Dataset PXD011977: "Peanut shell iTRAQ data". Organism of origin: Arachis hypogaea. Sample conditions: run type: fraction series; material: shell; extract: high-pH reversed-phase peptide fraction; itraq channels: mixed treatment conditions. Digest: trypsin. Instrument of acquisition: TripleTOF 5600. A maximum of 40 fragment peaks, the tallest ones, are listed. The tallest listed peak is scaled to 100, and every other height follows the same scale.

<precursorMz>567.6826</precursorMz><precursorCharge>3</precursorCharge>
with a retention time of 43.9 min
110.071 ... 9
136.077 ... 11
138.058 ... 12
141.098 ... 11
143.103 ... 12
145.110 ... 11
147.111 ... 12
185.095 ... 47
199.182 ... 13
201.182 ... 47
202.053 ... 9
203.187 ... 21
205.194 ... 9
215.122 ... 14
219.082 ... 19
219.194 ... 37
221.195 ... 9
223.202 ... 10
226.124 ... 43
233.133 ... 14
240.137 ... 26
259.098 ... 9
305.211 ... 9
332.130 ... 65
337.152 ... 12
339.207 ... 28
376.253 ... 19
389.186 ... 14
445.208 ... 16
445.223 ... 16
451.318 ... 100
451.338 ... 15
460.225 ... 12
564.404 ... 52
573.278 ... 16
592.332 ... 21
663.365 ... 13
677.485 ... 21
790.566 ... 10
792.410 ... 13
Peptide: (ac)-AAM(ox)LQPQIILLK(itraq8), 99%
Chemical formula: C71[13C]7H137N18[15N]O20S; Theoretical neutral mass: 1700.0213 Da; Mass error: +2.7 ppm; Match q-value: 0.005; From protein: T-complex protein 1 subunit eta (Ahy_B07g088363, A0A444YEC9); Position in protein: 2-13; Measured neutral mass: 1700.026 Da
Annotation: 451.32 = y1, 564.40 = y2, 677.49 = y3, 790.57 = y4, 185.10 = b2, 332.13 = b3, 445.21 = b4, 573.28 = b5, 389.19 = internal-M(ox)LQ, 460.23 = internal-AM(ox)LQ, 305.21 = intact tag